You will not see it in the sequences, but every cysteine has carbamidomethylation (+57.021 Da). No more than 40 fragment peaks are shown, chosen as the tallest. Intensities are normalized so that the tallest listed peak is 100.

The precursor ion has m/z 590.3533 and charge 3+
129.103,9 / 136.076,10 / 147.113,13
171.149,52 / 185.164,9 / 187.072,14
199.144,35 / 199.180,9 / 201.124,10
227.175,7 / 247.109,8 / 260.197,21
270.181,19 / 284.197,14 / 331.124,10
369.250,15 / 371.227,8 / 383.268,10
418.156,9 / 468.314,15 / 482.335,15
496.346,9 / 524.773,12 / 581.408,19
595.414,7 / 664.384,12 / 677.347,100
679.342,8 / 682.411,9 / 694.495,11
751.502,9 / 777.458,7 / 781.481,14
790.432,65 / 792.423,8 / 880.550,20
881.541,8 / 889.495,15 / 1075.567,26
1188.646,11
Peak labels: 677.35 [y6]; 790.43 [y7]; 171.15 [a2]; 199.14 [b2]; 1075.57 [y10]; 260.20 [y2]; 880.55 [b9]; 581.41 [b6]; 270.18 [internal VGL]; 369.25 [internal VVGL]; 889.50 [y8]; 468.31 [b5]; 187.07 [internal GE]; 284.20 [internal GLL]; 147.11 [y1]; 1188.65 [y11]; 694.50 [b7]; 201.12 [internal IS]; 383.27 [internal VGLL]; 331.12 [internal SNE]; 418.16 [internal SSNE]; 129.10 [y1-H2O]; 199.18 [internal LL-CO]; 751.50 [b8]; 881.54 [b9 13C]; 371.23 [y3-H2O]; 227.18 [internal LL]
Proposed peptide: VVVGLLLGEVISSNELK
Confidence in the match: 0.99
Modified residues: none; Chemical formula: C80H141N19O25; Precursor mass error: +2.0 ppm; Explained intensity: 81%; Backbone bonds with an ion: 10 of 16; Order taken from the database: V3-L5, S12-E15

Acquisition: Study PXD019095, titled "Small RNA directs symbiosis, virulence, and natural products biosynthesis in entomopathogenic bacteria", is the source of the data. The sample comes from Photorhabdus laumondii. The digestion used trypsin. Instrument | Q Exactive.